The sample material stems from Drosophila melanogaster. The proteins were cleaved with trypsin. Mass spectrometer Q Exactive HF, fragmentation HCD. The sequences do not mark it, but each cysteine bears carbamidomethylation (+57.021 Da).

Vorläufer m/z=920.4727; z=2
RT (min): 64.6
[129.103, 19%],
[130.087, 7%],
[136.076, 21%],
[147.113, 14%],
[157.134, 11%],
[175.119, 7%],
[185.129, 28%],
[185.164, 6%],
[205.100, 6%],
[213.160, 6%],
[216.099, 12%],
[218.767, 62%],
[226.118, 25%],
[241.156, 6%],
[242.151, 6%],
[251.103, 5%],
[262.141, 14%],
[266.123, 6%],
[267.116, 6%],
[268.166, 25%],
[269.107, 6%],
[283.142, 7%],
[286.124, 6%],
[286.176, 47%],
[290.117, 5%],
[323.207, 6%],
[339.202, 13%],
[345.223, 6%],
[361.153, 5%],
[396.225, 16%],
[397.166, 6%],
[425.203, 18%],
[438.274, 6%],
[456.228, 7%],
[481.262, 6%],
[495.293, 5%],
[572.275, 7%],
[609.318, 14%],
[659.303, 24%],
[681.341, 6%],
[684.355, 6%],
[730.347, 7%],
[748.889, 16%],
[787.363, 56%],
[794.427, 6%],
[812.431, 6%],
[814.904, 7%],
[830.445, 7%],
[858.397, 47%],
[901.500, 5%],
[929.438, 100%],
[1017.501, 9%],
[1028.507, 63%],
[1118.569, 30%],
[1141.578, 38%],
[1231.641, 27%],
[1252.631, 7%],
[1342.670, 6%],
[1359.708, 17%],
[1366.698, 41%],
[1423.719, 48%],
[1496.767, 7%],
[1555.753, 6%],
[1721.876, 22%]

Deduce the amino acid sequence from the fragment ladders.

The precursor, m/z 920.4727 with charge state 2+, has neutral mass 1838.931 Da.

y ions in order from the C-terminus, measured from water plus a proton (19.018):
y1 147.113: +128.095 = K
y2 262.141: +115.028 = D
y3 425.203: +163.062 = Y
y4 572.275: +147.072 = F
y5 659.303: +87.028 = S
y6 730.347: +71.044 = A
y7 787.363: +57.016 = G
y8 858.397: +71.034 = A
y9 929.438: +71.041 = A
y10 1028.507: +99.069 = V
y11 1141.578: +113.071 = L/I
y13 1366.698: +225.120 = a gap that could be P + Q
y14 1423.719: +57.021 = G
Mass difference, last y ion to MH+: 416.22 = an open gap

b series (read from the N-terminus; start 1.007, a proton):
b2 185.129: +184.122 = a gap that could be A + L/I
b3 286.176: +101.047 = T
b? 812.431: +526.255 = an open gap

Given the precursor mass, the b ion at 286.176 and the y ion at 1423.719 break bonds that are 131.05 apart: M

Result: (184.122 Da)TMG(225.120 Da)LVAAGASFYDK, incomplete where a mass is shown. L = Leu or Ile.

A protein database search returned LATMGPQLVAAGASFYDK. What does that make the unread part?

The gap of 184.122 is LA, calculated 184.121.
The gap of 225.120 is PQ, calculated 225.111.
Its calculated mass is 1838.924 Da, and the precursor gives 1838.931.

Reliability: very strong
Peak assignments: {"y1-H2O": 129.103, "y1-NH3": 130.087, "immonium Y": 136.076, "y1": 147.113, "a2": 157.134, "b2": 185.129, "int. LV-CO": 185.164, "int. LV": 213.160, "int. GAS": 216.099, "int. PQ": 226.118, "int. QL": 242.151, "y2": 262.141, "b3-H2O": 268.166, "int. GPQ": 283.142, "int. MGP": 286.124, "b3": 286.176, "int. TMG": 290.117, "int. PQL": 339.202, "int. ATMG": 361.153, "int. GPQL": 396.225, "y3": 425.203, "int. PQLV": 438.274, "b5-H2O": 456.228, "y4": 572.275, "y5": 659.303, "b7-H2O": 681.341, "y6": 730.347, "y7": 787.363, "b8-H2O": 794.427, "b8": 812.431, "y8": 858.397, "y9": 929.438, "y10": 1028.507, "y11": 1141.578, "y12-NH3": 1252.631, "y13": 1366.698, "y14": 1423.719}